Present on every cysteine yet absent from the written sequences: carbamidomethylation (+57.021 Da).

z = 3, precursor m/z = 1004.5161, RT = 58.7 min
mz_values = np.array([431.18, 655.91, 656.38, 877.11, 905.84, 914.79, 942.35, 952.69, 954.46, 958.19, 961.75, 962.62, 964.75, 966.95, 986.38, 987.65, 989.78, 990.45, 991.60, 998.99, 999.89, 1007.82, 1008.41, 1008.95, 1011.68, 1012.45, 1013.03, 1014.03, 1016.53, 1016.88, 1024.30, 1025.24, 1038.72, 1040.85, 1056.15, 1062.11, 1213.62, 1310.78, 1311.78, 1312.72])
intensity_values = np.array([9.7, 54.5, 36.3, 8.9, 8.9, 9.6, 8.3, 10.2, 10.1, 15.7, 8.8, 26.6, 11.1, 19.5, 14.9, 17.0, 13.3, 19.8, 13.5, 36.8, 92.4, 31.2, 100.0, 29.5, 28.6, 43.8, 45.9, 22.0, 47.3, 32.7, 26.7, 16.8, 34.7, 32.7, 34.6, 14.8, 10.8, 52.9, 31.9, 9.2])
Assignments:
  987.65 y9
  1213.62 y11
  1310.78 y12
  655.91 y12(2+)
  1013.03 b19(2+)
  1311.78 y12 M+1
Proposed sequence: TAPDDVNVINPAFDMTPPELITGIITEK, low

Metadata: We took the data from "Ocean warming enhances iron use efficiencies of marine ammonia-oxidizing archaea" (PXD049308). Material from Nitrosopumilus maritimus SCM1 was analysed. The proteins were cleaved with trypsin. The spectra were recorded on Orbitrap Fusion. Expect fragment mass errors of up to 0.5 m/z.